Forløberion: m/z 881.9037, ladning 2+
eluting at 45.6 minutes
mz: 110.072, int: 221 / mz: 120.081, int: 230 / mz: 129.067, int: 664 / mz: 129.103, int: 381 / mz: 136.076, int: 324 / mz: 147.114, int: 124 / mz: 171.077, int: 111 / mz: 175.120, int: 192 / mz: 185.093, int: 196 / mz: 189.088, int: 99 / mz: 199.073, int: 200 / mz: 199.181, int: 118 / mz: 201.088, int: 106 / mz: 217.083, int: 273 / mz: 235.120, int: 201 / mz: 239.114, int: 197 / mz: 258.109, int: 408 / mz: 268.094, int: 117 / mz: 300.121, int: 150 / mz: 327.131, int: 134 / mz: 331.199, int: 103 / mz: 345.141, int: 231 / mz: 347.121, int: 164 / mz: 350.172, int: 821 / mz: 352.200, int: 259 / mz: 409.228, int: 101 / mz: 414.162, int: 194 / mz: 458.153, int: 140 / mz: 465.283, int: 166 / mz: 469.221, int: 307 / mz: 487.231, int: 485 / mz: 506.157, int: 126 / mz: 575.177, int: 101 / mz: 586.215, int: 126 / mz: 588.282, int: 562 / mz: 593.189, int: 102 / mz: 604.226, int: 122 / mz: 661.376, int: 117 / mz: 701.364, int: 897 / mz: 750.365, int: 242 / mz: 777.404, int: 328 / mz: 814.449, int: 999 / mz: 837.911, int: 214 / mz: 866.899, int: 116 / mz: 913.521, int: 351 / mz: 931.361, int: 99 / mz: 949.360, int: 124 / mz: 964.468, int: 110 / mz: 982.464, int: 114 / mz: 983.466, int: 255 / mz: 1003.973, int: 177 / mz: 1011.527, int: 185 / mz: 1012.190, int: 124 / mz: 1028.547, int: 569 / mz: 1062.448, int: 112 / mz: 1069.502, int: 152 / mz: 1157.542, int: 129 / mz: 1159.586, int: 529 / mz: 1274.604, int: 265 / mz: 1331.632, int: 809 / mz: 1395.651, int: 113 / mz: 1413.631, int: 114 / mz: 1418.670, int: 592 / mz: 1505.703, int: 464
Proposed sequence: GAESSGDMDVLLTHPSF [secure]
Monoisotopic mass: 1761.7880 Da; Precursor mass error: +2.8 ppm; Cleavages seen: 13 of 16; Observed mass: 1761.793 Da; Order taken from the database: G1-A2, P15-F17
Assigned peaks: y7 814.449 | y6 701.364 | y3 350.172 | y12 1331.632 | b2 129.067 | y13 1418.670 | y9 1028.547 | y5 588.282 | y10 1159.586 | y4 487.231 | y14 1505.703 | b3 258.109 | y8 913.521 | y4-H2O 469.221 | int. ES 217.083 | y11 1274.604 | int. LTH 352.200 | b4 345.141 | imm F 120.081 | imm H 110.072 | int. HP 235.120 | int. ES-H2O 199.073 | int. TH 239.114 | int. PS 185.093 | b5-H2O 414.162 | int. LLTH 465.283 | int. SSGD 347.121 | b4-H2O 327.131 | b7-H2O 586.215 | b10 949.360 | b7 604.226 | b14 1413.631 | b11 1062.448 | int. AE 201.088 | int. ES-CO 189.088

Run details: Sample from Homo sapiens. Fragmentation was carried out by HCD.